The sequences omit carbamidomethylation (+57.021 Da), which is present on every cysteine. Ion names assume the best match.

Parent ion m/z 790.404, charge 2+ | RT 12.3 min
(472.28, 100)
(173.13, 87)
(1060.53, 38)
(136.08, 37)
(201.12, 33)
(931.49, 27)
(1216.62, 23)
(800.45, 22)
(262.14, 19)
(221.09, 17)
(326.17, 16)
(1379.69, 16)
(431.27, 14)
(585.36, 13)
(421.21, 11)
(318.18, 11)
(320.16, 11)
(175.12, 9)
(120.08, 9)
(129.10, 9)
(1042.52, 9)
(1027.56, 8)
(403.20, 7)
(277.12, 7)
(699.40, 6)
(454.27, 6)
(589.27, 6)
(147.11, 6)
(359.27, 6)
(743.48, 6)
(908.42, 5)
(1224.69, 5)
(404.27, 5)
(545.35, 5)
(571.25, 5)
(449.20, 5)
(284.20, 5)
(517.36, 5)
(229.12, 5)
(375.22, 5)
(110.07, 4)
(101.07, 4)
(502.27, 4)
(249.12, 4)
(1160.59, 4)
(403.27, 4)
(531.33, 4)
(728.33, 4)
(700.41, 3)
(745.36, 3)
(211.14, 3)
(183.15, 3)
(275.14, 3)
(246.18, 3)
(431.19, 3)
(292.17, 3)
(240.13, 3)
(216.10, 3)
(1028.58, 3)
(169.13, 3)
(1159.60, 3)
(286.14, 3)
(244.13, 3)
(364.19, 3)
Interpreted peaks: {"147.11": "y1 +K", "262.14": "y2 +D", "375.22": "y3 +L", "472.28": "y4 +P", "585.36": "y5 +L", "699.40": "y6 +N", "800.45": "y7 +T", "931.49": "y8 +M", "1060.53": "y9 +E", "1159.60": "y10 +V", "1216.62": "y11 +G", "1379.69": "y12 +Y", "201.12": "b2 +TV", "364.19": "b3 +Y", "421.21": "b4 +G", "129.10": "y1-H2O", "244.13": "y2-H2O", "454.27": "y4-H2O", "1042.52": "y9-H2O", "403.20": "b4-H2O", "502.27": "b5-H2O", "173.13": "a2", "183.15": "internal-LP-CO", "211.14": "internal-LP", "216.10": "internal-TN", "221.09": "internal-YG", "229.12": "internal-VE", "286.14": "internal-GVE", "320.16": "internal-VYG", "326.17": "internal-PLD", "449.20": "internal-YGVE", "136.08": "Imm-Y"}
Top candidate: TVYGVEMTNLPLDK (confident)
Molecular formula: C70H114N16O23S | Calculated mass: 1578.7963 Da | Matched intensity: 77% | Bonds covered: 12 of 13 | Measured neutral mass: 1578.793 Da | Order taken from the database: T1-V2

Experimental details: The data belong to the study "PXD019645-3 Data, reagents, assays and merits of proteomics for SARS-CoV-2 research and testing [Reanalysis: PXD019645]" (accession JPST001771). The sample: material: cells. Proteins were subjected to digestion with trypsin. Acquisition was done on Orbitrap Fusion Lumos.